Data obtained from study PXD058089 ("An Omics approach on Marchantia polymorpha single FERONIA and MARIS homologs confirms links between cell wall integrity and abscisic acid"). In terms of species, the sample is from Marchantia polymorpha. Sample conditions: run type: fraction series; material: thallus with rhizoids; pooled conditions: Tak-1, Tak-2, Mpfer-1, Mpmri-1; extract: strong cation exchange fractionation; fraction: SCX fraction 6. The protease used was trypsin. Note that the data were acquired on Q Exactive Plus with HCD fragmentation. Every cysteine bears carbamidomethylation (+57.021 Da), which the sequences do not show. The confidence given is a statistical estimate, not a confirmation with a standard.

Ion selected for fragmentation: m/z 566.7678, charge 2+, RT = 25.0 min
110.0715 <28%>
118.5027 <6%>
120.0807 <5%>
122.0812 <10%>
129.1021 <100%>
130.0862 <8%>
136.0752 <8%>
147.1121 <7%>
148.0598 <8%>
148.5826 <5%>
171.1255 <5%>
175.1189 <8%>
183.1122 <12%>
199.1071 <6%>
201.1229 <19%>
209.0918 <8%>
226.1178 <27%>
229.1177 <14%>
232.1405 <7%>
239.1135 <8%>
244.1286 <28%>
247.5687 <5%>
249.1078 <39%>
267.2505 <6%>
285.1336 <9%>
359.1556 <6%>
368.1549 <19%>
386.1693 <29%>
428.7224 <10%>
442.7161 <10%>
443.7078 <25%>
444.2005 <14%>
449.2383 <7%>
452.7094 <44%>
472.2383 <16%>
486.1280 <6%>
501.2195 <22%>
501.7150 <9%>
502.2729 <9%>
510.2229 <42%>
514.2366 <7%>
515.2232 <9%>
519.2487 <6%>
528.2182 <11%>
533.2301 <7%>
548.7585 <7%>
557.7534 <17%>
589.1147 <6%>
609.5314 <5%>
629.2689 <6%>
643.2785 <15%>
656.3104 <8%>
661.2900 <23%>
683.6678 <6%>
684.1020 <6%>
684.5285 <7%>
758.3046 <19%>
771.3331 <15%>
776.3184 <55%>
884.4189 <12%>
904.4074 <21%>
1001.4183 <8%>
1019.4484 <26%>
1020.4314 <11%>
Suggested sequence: IDKDGAFHTE, 99%
Modified residues: none
Bonds covered: 8 of 9
Taxon: Marchantia polymorpha
Peptide ends: one end was not made by the enzyme
Stretches of unproven order: G5-A6
Fragment assignments:
110.0715 imm. H
120.0807 imm. F
148.0598 y(1)+
201.1229 a(2)+
229.1177 b(2)+
239.1135 int(HT)
244.1286 int(DK)
249.1078 y(2)+
285.1336 int(FH)
359.1556 int(DKD)
368.1549 y(3)-H2O+
386.1693 y(3)+
442.7161 b(8)++
443.7078 y(8)-H2O++
444.2005 y(8)-NH3++
452.7094 y(8)++
472.2383 b(4)+
501.2195 y(9)-H2O++
501.7150 y(9)-NH3++
510.2229 y(9)++
515.2232 y(4)-H2O+
533.2301 y(4)+
557.7534 precursor-H2O++
643.2785 y(6)-H2O+
661.2900 y(6)+
758.3046 y(7)-H2O+
776.3184 y(7)+
884.4189 b(8)+
904.4074 y(8)+
1001.4183 y(9)-H2O+
1019.4484 y(9)+